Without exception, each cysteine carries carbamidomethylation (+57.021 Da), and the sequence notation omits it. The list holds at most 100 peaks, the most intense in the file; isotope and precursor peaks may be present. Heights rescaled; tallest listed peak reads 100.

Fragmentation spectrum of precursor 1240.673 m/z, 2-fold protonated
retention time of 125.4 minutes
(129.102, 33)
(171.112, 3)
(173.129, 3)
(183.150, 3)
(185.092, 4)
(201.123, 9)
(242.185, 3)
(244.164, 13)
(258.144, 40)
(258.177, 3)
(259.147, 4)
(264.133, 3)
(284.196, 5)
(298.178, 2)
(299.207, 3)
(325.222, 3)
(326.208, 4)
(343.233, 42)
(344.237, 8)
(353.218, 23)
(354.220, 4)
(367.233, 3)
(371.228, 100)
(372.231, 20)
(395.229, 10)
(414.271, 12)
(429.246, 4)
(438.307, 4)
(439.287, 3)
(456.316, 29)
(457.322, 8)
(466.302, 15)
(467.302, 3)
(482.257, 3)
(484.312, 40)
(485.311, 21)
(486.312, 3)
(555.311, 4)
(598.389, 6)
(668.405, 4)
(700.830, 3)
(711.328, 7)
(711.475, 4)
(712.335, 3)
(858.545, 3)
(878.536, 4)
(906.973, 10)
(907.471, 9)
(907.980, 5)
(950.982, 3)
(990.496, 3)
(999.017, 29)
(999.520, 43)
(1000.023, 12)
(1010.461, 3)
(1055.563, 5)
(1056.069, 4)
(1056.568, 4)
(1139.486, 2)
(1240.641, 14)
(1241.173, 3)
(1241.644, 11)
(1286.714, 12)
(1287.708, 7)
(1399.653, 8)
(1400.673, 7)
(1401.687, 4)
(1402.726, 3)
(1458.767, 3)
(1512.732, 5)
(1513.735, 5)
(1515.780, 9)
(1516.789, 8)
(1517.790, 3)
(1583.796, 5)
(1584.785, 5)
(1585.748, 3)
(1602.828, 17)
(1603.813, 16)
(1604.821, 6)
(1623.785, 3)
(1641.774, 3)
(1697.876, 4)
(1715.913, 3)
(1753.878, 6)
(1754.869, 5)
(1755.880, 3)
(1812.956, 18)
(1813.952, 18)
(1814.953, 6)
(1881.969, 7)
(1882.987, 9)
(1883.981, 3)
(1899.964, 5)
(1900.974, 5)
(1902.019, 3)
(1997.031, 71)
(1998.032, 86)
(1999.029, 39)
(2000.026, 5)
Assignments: 371.228 b4, 1998.032 y20 isotope, 1997.031 y20, 999.520 y20++ isotope, 343.233 a4, 484.312 b5, 258.144 b3, 1999.029 y20 2nd isotope, 456.316 a5, 999.017 y20++, 353.218 b4-H2O, 485.311 b5 isotope, 372.231 b4 isotope, 1812.956 y18, 1813.952 y18 isotope, 1602.828 y16, 466.302 b5-H2O, 244.164 y2, 414.271 y4, 1000.023 y20++ 2nd isotope, 1286.714 y12, 395.229 internal IPSP, 906.973 y18++, 1515.780 y15, 1882.987 b19, 201.123 b2, 907.471 y18++ isotope, 344.237 a4 isotope, 1516.789 y15 isotope, 457.322 a5 isotope, 1287.708 y12 isotope, 1881.969 y19-H2O, 1814.953 y18 2nd isotope, 598.389 y6, 907.980 y18++ 2nd isotope, 1055.563 y21++, 1899.964 y19, 2000.026 y20 3rd isotope, 1900.974 y19 isotope, 284.196 internal LGL, 878.536 b9, 354.220 b4-H2O isotope, 711.475 y7, 1056.069 y21++ isotope, 259.147 b3 isotope, 1056.568 y21++ 2nd isotope, 185.092 internal PS, 1697.876 y17-H2O, 668.405 b7, 858.545 y8, 467.302 b5-H2O isotope, 173.129 a2, 486.312 b5 2nd isotope, 299.207 internal GLK, 1458.767 y14, 990.496 y20-NH3++, 242.185 internal LK, 171.112 internal LG, 1715.913 y17, 1883.981 b19 isotope, 1517.790 y15 2nd isotope, 298.178 internal IPS
Best match: SLGLIPSPISGGDGNQEFLLAGLKP
Conf.: very strong
Also possible: none
Modified residues: none | Chemical formula: C112H182N28O35 | Calculated mass: 2479.3322 Da | Intensity explained: 82% | Neutral mass: 2479.331 Da | Residues the ladder does not order: S1-L2, G12-D13, G14-E17, L20-A21, G22-L23, K24-P25

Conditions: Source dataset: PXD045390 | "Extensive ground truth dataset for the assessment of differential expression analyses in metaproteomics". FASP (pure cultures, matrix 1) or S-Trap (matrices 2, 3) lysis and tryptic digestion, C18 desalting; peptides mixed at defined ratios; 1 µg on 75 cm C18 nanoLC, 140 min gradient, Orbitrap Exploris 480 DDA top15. Digest: trypsin. Recorded with HCD fragmentation (instrument: Orbitrap Exploris 480).